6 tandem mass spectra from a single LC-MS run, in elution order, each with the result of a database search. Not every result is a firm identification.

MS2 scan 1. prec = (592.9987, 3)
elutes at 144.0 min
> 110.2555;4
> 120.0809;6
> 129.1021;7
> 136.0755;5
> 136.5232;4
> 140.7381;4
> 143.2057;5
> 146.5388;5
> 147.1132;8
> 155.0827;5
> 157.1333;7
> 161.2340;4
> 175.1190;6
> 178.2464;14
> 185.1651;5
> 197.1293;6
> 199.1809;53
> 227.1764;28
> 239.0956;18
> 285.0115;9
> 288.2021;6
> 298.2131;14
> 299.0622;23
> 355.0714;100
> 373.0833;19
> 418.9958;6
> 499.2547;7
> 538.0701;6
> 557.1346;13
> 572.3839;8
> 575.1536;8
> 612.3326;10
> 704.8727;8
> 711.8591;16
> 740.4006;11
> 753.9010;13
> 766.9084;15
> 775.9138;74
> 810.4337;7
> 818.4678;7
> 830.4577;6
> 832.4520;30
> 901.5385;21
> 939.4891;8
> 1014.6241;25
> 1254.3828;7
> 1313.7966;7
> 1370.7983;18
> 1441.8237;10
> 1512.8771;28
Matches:
* ILAAGGEIITLDQLALK, carrying a calcium ion in place of two protons (+37.947 Da) at an undetermined site (90%)
Organism: Caenorhabditis elegans
Interpreted peaks:
mz,ion
775.9138,y15²⁺
199.1809,a2
832.4520,y16²⁺
227.1764,b2
1014.6241,y9
901.5385,y8
766.9084,y15-H2O²⁺
298.2131,b3
740.4006,y14²⁺
147.1132,y1
704.8727,y13²⁺
572.3839,y5
129.1021,y1-H2O

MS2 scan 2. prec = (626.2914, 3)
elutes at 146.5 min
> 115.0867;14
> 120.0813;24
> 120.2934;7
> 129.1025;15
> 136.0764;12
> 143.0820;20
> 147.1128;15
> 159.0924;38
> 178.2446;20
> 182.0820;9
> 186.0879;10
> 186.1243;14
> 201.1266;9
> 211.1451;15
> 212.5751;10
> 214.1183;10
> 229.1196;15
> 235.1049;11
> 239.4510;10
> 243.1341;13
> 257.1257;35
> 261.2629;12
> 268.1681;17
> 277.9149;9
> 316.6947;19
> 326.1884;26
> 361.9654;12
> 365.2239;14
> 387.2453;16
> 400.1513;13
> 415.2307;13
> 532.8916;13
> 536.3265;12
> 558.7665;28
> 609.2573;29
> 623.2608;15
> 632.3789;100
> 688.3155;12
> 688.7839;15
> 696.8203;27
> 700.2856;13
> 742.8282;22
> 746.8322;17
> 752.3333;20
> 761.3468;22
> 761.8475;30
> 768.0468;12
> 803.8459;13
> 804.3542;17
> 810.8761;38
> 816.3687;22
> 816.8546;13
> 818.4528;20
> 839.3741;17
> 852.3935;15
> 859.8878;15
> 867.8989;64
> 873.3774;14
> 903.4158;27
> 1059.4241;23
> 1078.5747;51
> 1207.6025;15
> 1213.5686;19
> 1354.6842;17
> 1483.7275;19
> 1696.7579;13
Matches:
* AANVEFEPYWPGLFAK plus a calcium ion in place of two protons (+37.947 Da), site not determined (90%)
Organism: Caenorhabditis elegans
Interpreted peaks:
mz,ion
632.3789,y6
867.8989,y14²⁺
1078.5747,y9
159.0924,imm W
810.8761,y13²⁺
257.1257,b3
761.8475,y12²⁺ iso1
903.4158,y15²⁺
120.0813,imm F
1059.4241,b9
761.3468,y12²⁺
143.0820,b2
818.4528,y7
752.3333,y12-H2O²⁺
316.6947,y6²⁺
1354.6842,y11
268.1681,y5²⁺
1207.6025,y10
147.1128,y1
129.1025,y1-H2O
115.0867,a2
186.1243,int(NV-CO)
365.2239,y3
136.0764,imm Y
214.1183,int(NV)
186.0879,int(AN)
201.1266,y2-NH3

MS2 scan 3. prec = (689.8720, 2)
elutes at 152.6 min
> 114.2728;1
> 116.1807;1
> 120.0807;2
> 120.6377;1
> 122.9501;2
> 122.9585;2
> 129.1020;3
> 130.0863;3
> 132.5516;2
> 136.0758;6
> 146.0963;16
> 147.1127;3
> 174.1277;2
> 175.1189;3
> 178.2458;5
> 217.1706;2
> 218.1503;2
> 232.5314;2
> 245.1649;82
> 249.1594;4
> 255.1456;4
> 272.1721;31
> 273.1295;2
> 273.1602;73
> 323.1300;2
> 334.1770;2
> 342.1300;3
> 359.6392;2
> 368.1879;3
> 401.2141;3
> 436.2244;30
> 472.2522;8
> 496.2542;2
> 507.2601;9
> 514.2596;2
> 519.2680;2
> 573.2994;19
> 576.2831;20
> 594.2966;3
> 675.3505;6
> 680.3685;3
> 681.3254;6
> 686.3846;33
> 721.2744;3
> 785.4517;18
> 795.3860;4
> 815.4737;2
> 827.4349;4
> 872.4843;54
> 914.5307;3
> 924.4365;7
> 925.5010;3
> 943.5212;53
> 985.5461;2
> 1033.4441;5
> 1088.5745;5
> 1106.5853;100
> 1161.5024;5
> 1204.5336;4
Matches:
* [+26.0157]-VFYASVLTAEPR (75%)
Interpreted peaks:
mz,ion
1106.5853,y10
245.1649,a2
273.1602,b2
872.4843,y8
943.5212,y9
686.3846,y6
272.1721,y2
436.2244,b3
576.2831,b5-H2O
573.2994,y5
785.4517,y7
507.2601,b4
472.2522,y4
136.0758,imm Y
675.3505,b6-H2O
1088.5745,y10-H2O
401.2141,y3
594.2966,b5
175.1189,y1
120.0807,imm F

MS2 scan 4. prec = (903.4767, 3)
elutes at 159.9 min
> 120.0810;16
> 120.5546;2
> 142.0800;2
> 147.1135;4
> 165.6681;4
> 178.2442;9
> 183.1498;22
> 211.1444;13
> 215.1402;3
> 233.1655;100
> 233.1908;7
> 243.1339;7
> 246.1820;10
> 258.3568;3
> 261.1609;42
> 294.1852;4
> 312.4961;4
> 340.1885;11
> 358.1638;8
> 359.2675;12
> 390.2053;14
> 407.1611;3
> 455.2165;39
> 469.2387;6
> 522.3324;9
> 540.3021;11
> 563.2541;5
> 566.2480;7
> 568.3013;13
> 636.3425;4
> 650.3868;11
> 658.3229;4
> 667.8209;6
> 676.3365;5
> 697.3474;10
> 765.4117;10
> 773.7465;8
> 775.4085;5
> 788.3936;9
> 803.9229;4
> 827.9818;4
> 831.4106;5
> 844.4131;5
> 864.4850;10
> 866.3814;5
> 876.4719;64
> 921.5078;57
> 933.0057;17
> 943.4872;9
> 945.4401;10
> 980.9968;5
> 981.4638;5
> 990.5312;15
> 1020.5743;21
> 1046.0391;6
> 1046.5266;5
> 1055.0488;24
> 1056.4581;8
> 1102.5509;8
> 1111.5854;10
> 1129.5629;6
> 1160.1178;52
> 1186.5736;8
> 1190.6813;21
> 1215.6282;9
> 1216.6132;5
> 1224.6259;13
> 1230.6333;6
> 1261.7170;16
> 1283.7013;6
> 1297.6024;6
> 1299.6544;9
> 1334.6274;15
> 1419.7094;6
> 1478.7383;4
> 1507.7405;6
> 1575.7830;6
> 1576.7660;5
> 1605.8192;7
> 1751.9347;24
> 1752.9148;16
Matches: unassigned

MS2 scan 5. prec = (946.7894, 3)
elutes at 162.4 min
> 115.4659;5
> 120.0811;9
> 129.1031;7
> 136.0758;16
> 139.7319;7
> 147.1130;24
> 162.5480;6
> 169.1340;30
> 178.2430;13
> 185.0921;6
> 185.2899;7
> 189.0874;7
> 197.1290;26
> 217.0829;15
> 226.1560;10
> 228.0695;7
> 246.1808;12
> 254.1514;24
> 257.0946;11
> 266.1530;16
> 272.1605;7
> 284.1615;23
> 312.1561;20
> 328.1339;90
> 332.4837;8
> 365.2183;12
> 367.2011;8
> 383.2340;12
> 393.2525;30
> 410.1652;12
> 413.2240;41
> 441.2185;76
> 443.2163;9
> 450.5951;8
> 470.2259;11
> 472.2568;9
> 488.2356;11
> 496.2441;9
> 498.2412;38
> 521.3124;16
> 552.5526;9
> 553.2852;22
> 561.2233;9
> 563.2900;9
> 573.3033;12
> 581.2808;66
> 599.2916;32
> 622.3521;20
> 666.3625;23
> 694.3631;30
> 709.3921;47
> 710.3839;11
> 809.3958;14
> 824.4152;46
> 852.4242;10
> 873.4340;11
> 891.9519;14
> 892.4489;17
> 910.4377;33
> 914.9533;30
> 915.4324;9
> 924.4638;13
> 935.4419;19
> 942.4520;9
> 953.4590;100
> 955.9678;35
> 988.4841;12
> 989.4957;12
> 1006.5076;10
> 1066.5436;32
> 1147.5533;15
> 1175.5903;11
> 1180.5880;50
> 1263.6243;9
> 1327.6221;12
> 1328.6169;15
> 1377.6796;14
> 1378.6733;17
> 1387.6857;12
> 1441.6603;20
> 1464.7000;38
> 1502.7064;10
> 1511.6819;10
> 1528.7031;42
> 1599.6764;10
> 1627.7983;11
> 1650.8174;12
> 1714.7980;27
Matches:
* C[+39.9949]LALGTIDTPVSVSNM[+15.9949]NLEDSTQFVK (75%)
Interpreted peaks:
mz,ion
953.4590,y8
328.1339,b3
441.2185,b4
581.2808,b6-H2O
1180.5880,y10
709.3921,y6
824.4152,y7
1528.7031,y13
413.2240,a4
498.2412,b5
1464.7000,y13-CH4SO
955.9678,y17²⁺
910.4377,b9-H2O
599.2916,b6
1066.5436,y9
694.3631,b7-H2O
393.2525,y3
1714.7980,y15
197.1290,y3²⁺
254.1514,int(LGT-H2O)
147.1130,y1
284.1615,int(PVS)
622.3521,y5
1441.6603,y12
935.4419,y8-H2O
266.1530,int(PVS-H2O)
521.3124,y4
217.0829,int(DT)
1328.6169,y11 iso1
809.3958,b8-H2O
1327.6221,y11
246.1808,y2
257.0946,b2
1511.6819,y13-NH3
1263.6243,y11-CH4SO
120.0811,imm F
189.0874,int(ST)
272.1605,int(LGT)
129.1031,y1-H2O

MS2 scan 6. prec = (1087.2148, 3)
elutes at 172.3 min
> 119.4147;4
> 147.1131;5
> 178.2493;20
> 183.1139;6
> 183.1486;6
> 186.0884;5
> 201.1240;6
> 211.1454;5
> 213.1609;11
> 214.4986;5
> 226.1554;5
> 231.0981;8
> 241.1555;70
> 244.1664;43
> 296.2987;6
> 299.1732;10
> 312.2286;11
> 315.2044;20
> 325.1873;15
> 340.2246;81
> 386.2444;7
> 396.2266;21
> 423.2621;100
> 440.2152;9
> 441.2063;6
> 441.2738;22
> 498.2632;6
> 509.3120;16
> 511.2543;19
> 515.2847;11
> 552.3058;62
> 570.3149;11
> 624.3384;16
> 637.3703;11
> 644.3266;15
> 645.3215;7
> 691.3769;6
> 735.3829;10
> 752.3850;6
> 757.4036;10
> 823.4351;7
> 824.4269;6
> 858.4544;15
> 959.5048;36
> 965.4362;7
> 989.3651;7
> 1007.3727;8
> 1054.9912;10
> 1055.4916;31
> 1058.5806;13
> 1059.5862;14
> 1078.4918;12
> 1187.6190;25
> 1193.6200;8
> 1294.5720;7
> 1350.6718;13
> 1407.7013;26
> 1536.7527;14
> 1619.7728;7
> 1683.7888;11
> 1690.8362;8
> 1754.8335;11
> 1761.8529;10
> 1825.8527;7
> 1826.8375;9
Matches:
* [+27.9949]-VIVTEIDPINALQAAM[+15.9949]EGYEVTTLEEAAPK (90%)
Precursor error: +0.3 ppm
Organism: Caenorhabditis elegans
Interpreted peaks:
mz,ion
423.2621,b4-H2O
340.2246,b3
241.1555,b2
552.3058,b5-H2O
244.1664,y2
959.5048,y9
1407.7013,y13
1187.6190,y11
441.2738,b4
396.2266,int(PINA)
315.2044,y3
509.3120,int(PINAL)
644.3266,y6
858.4544,y8
325.1873,int(PIN)
1536.7527,y14
1059.5862,y10 iso1
1350.6718,y12
1058.5806,y10
637.3703,int(PINALQ)
1754.8335,y16
570.3149,b5
1683.7888,y15
515.2847,y5
312.2286,a3
213.1609,a2
757.4036,y7
1761.8529,y17-CH4SO
299.1732,int(INA)
440.2152,int(DPIN)
231.0981,int(TE)
1825.8527,y17
386.2444,y4
498.2632,y5-NH3
183.1486,int(PI-CO)
201.1240,int(VT)
183.1139,int(VT-H2O)
226.1554,y2-H2O
186.0884,int(NA)
211.1454,int(PI)
147.1131,y1

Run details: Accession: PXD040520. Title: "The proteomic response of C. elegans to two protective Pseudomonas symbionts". The material is from Caenorhabditis elegans. About 1,500 worms per replicate were lysed with SDS/guanidinium buffer, sonicated with glass beads, reduced, alkylated and digested by SP3. Label-free DDA HCD nanoLC-MS/MS used a 2 h gradient on a 50 cm C18 column with an Orbitrap Fusion Lumos. The sample: material: whole body; genotype: wild type; treatment: Escherichia coli OP50 (control); time: 12 h post L4 (young adult); medium: peptone-free medium plates. Enzymatic digestion was performed using trypsin. The instrument was Orbitrap Fusion Lumos, and the fragmentation method was HCD.